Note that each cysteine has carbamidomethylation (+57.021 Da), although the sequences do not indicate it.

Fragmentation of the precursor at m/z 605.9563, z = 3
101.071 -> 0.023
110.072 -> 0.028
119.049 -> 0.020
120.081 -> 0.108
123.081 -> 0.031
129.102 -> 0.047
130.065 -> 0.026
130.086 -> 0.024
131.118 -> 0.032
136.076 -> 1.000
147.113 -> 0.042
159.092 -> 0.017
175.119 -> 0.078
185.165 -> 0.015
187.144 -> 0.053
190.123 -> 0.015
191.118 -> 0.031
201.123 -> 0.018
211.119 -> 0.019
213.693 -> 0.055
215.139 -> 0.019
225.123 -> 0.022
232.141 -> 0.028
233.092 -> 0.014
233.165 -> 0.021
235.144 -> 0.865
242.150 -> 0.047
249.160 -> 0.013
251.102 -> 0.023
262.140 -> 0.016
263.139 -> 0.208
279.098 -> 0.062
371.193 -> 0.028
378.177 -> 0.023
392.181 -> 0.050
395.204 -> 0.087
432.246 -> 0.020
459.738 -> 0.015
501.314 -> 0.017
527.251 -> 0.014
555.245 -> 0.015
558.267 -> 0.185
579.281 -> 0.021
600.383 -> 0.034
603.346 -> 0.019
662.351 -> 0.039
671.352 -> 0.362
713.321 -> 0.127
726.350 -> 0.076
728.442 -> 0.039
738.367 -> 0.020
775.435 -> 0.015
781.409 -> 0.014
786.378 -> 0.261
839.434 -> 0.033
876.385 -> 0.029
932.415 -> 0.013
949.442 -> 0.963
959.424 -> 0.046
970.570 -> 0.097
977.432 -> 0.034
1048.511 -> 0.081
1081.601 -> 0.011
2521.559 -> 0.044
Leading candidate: ARPESGDYTIFM[Oxidation]GLDK
Probability: 99%
Elemental formula: C79H122N20O27S; Calculated mass: 1814.8509 Da; Precursor mass error: -2.1 ppm; Observed mass: 1814.847 Da
Marked peaks:
101.071 -> 0.023 unassigned
110.072 -> 0.028 unassigned
119.049 -> 0.020 unassigned
120.081 -> 0.108 F immonium
123.081 -> 0.031 unassigned
129.102 -> 0.047 y1-H2O
130.065 -> 0.026 unassigned
130.086 -> 0.024 y1-NH3
131.118 -> 0.032 unassigned
136.076 -> 1.000 Y immonium
147.113 -> 0.042 y1
159.092 -> 0.017 unassigned
175.119 -> 0.078 unassigned
185.165 -> 0.015 unassigned
187.144 -> 0.053 unassigned
190.123 -> 0.015 unassigned
191.118 -> 0.031 unassigned
201.123 -> 0.018 unassigned
211.119 -> 0.019 b2-NH3
213.693 -> 0.055 unassigned
215.139 -> 0.019 unassigned
225.123 -> 0.022 unassigned
232.141 -> 0.028 unassigned
233.092 -> 0.014 unassigned
233.165 -> 0.021 unassigned
235.144 -> 0.865 unassigned
242.150 -> 0.047 unassigned
249.160 -> 0.013 unassigned
251.102 -> 0.023 unassigned
262.140 -> 0.016 y2
263.139 -> 0.208 unassigned
279.098 -> 0.062 unassigned
371.193 -> 0.028 unassigned
378.177 -> 0.023 unassigned
392.181 -> 0.050 unassigned
395.204 -> 0.087 unassigned
432.246 -> 0.020 y4
459.738 -> 0.015 unassigned
501.314 -> 0.017 unassigned
527.251 -> 0.014 unassigned
555.245 -> 0.015 unassigned
558.267 -> 0.185 unassigned
579.281 -> 0.021 y5
600.383 -> 0.034 unassigned
603.346 -> 0.019 unassigned
662.351 -> 0.039 y6-CH4SO
671.352 -> 0.362 unassigned
713.321 -> 0.127 b7
726.350 -> 0.076 y6
728.442 -> 0.039 unassigned
738.367 -> 0.020 unassigned
775.435 -> 0.015 y7-CH4SO
781.409 -> 0.014 unassigned
786.378 -> 0.261 unassigned
839.434 -> 0.033 y7
876.385 -> 0.029 b8
932.415 -> 0.013 unassigned
949.442 -> 0.963 a9
959.424 -> 0.046 b9-H2O
970.570 -> 0.097 unassigned
977.432 -> 0.034 b9
1048.511 -> 0.081 unassigned
1081.601 -> 0.011 unassigned
2521.559 -> 0.044 unassigned

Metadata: The sample material stems from Nicotiana benthamiana. Experimental condition: material: leaf; extract: streptavidin-enriched biotinylated proteins; treatment: biotin labelling; method: Q Exactive HF, top7; pooled peak list. Enzyme used for proteolysis: trypsin. Fragment m/z values are singly charged equivalents where a charge could be assigned, and as recorded otherwise.